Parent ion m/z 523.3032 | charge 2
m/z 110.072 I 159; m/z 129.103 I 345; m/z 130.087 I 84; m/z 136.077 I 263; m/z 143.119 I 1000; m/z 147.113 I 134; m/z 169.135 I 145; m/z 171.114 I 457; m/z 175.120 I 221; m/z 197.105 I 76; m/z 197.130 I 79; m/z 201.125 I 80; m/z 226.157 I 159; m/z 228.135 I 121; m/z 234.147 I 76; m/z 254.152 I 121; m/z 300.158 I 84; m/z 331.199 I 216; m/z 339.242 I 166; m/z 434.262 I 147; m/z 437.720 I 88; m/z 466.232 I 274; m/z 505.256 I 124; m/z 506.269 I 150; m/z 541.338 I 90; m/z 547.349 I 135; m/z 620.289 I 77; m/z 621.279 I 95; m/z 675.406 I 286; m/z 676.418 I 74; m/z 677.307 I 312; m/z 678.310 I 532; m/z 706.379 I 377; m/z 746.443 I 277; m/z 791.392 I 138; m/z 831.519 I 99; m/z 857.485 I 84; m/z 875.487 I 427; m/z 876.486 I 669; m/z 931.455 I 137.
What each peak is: y_1-H2O at 129.103, y_1-NH3 at 130.087, a_2 at 143.119, y_1 at 147.113, b_2 at 171.114, y_2 at 234.147, b_3 at 300.158, y_4 at 434.262, y_5 at 547.349, y_7 at 675.406, y_8 at 746.443, y_9-H2O at 857.485, y_9 at 875.487
Top candidate: AVEAGALSLSK, probability 99%
Modified residues: none
Formula: C45H80N12O16
Calculated mass: 1044.5815 Da
Precursor error: +9.9 ppm
Bonds covered: 7 of 10
Residues whose order the peaks leave open: A1-V2, G5-A6, S8-L9

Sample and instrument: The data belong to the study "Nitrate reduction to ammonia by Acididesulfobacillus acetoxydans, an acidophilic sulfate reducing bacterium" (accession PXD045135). Biological source: Acididesulfobacillus acetoxydans. Sample details: strain: DSM 29876; material: cells; medium: anoxic basal medium with glycerol and yeast extract; time: mid-exponential phase; treatment: nitrate as electron acceptor (20 mM nitrate). Peptides were generated by digestion with trypsin. Fragmentation by HCD; spectra measured on Orbitrap Exploris 480.